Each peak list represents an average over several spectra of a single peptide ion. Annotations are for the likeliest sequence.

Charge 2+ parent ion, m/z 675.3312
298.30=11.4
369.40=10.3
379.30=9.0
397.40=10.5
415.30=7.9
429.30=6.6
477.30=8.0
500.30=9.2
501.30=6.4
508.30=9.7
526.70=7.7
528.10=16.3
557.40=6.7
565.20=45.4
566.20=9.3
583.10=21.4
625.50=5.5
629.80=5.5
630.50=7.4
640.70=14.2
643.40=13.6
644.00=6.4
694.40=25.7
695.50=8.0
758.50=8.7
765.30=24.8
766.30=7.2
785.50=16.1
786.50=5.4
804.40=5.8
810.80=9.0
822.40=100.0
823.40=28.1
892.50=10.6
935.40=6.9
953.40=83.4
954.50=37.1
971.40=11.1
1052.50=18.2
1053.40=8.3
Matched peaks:
822.40	y(8)
953.40	y(9)
565.20	y(5)
954.50	y(9) isotope
823.40	y(8) isotope
694.40	y(6)
765.30	y(7)
1052.50	y(10)
785.50	b(8)
298.30	b(3)
971.40	b(10)
397.40	b(4)
369.40	a(4)
508.30	y(4)
566.20	y(5) isotope
500.30	a(5)
379.30	y(3) or b(4)-H2O
1053.40	y(10) isotope
695.50	y(6) isotope
477.30	y(9)++
526.70	y(10)++
766.30	y(7) isotope
935.40	y(9)-H2O
557.40	a(6)
804.40	y(8)-H2O
786.50	b(8) isotope
Best candidate: LALVMGAEGEGM[+15.9949]R
Match probability: 0.99
Molecular formula: C55H96N16O19S2
Calculated monoisotopic mass: 1348.6479 Da
Share of listed intensity explained: 79%
Bond coverage: 8 of 12
Source protein: 23S rRNA (guanosine-2'-O-)-methyltransferase RlmB (rlmB, P63177)
Residues whose order the peaks leave open: L1-L3, G11-R13

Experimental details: The analysed material came from Escherichia coli. Fragment ions were generated by CID. Fragment tolerance: 0.5 m/z.